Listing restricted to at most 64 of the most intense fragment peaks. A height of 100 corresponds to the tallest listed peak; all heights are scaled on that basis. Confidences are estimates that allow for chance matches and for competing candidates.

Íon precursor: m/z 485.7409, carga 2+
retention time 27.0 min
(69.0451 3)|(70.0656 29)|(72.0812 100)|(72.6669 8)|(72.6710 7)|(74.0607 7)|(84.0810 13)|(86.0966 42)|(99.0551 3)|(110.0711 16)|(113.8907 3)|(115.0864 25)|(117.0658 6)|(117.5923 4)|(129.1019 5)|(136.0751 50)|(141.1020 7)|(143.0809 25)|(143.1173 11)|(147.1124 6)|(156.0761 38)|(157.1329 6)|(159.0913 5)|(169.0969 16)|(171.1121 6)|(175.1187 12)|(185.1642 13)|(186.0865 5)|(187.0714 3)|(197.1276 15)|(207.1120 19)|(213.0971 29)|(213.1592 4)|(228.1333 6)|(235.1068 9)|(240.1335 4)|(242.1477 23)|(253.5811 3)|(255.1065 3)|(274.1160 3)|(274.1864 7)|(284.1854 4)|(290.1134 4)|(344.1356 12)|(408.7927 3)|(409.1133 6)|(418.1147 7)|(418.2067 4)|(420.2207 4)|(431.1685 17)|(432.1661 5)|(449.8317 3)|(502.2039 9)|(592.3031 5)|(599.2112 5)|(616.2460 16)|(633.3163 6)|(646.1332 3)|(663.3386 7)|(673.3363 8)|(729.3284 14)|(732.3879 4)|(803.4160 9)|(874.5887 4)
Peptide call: AAVLNASMGH (99%)
Mods: none; Formula: C40H67N13O13S; Calculated mass: 969.4702 Da; Explained intensity: 55%; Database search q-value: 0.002; Protein: GYD family protein (NITMOv2_0430, A0A0K2G7B1); Residues: 67-76; Stretches of unproven order: none
Peak identities: 156.0761 is y1, 213.0971 is y2, 344.1356 is y3, 431.1685 is y4, 502.2039 is y5, 616.2460 is y6, 729.3284 is y7, 143.0809 is b2, 242.1477 is b3, 115.0864 is a2, 143.1173 is int. AV-CO, 171.1121 is int. AV, 185.1642 is int. VL-CO, 186.0865 is int. NA, 213.1592 is int. VL, 228.1333 is int. LN, 290.1134 is int. ASM, 72.0812 is Imm-V, 86.0966 is Imm-L/I, 110.0711 is Imm-H

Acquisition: The sample was taken from Nitrospira moscoviensis. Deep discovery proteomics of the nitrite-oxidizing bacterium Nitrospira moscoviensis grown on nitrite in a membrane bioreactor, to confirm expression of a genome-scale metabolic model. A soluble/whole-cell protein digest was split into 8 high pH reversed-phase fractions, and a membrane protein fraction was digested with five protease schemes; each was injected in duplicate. Sample details: run type: fraction series; strain: M-1; genome: NZ_CP011801.1; material: cells; medium: NOB mineral salts medium with nitrite; setting: membrane bioreactor, steady state; extract: soluble protein fraction, high pH reversed-phase fractionated; fraction: high pH fraction 8. Cleavage enzyme: trypsin. The instrument in this experiment was Q Exactive.